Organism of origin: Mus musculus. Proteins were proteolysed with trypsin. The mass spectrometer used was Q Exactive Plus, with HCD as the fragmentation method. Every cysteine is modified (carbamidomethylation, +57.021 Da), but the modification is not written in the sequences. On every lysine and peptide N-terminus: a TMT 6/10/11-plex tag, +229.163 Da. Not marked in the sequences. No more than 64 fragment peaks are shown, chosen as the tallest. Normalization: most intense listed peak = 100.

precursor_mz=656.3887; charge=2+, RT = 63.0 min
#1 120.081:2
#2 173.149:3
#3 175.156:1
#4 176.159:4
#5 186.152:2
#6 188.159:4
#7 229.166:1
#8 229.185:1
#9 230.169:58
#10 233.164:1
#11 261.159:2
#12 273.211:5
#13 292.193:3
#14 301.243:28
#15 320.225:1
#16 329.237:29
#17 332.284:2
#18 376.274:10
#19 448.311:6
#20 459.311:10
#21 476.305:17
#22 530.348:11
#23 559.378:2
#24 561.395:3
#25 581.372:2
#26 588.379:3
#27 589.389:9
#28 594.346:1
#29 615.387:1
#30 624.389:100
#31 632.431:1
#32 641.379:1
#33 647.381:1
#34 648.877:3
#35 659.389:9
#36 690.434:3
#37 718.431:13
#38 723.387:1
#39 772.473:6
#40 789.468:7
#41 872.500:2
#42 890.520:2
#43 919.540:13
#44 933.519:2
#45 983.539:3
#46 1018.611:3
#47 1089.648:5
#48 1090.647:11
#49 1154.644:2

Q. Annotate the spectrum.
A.
p-CH4SO^2	624.39
whole tag	230.17
b1	329.24
a1	301.24
b2	476.31
y6-CH4SO	919.54
b4	718.43
y3-CH4SO	530.35
y1	376.27
y2-CH4SO	459.31
y4-CH4SO	659.39
b3	589.39
b5	789.47
a2	448.31
y5-CH4SO	772.47
a4	690.43
a3	561.40
y6	983.54
imm. F	120.08
b6-CH4SO	872.50
y3	594.35
y4	723.39
p-H2O^2	647.38

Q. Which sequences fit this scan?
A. VFLEAM[Oxidation]K (confidence 99%)

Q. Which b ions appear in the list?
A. b1, b2, b3, b4 and b5.

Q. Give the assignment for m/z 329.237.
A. m/z 329.237 is due to b1, that is, the first residue (V), charge 1+.